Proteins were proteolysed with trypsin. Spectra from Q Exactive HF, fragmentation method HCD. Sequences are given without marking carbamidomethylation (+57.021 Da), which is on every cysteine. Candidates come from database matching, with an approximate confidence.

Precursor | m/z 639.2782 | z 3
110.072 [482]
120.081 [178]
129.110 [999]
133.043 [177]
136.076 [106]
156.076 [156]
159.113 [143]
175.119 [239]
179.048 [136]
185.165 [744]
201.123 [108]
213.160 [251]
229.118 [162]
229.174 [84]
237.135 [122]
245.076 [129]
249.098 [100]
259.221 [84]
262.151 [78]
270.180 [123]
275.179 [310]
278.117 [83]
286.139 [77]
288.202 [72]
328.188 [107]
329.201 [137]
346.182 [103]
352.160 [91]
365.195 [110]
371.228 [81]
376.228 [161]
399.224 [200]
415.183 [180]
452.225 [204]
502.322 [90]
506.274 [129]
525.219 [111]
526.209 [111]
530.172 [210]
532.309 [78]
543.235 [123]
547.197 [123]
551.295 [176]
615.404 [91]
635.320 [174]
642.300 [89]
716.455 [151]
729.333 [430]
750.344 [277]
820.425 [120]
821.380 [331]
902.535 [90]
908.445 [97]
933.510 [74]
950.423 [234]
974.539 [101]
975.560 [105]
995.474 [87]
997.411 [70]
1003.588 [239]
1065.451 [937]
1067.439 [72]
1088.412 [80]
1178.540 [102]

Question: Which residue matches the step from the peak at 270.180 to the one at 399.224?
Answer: Gap of 129.044 observed, consistent with residue mass 129.043 for glutamate (E).

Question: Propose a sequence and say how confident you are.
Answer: LGVEPSDDDCVSVQHVC [0.99]

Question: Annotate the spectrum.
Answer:
110.072: imm(H)
729.333: y6
399.224: b4
415.183: y3
133.043: imm(C(cam))
179.048: y1
270.180: b3
543.235: y4
526.209: y4-17
642.300: y5
278.117: y2
371.228: a4
1088.412: b10